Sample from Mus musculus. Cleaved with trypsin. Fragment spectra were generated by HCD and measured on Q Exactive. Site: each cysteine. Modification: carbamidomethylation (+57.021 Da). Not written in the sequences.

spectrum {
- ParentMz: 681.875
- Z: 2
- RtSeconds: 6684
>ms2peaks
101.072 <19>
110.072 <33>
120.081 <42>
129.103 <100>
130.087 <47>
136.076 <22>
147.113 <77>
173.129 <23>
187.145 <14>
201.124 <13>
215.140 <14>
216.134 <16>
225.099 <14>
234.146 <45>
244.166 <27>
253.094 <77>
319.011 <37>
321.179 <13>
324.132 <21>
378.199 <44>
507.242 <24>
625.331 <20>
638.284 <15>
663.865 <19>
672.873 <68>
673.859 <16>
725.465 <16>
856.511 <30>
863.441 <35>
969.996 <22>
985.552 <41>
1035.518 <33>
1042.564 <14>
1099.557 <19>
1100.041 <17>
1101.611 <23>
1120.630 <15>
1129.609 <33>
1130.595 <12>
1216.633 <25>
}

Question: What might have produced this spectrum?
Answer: ITLRQLMEGSSK - firm, 99%

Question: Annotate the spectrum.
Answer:
m/z 101.07: imm(Q)
m/z 129.10: y1-H2O+
m/z 130.09: y1-NH3+
m/z 147.11: y1+
m/z 187.15: a2+
m/z 215.14: b2+
m/z 216.13: y2-H2O+
m/z 234.15: y2+
m/z 321.18: y3+
m/z 378.20: y4+
m/z 507.24: y5+
m/z 625.33: y11++
m/z 638.28: y6+
m/z 672.87: prec-H2O++
m/z 725.47: b6+
m/z 856.51: b7+
m/z 985.55: b8+
m/z 1035.52: y9+
m/z 1042.56: b9+
m/z 1101.61: a10+
m/z 1129.61: b10+
m/z 1130.60: y10-H2O+
m/z 1216.63: b11+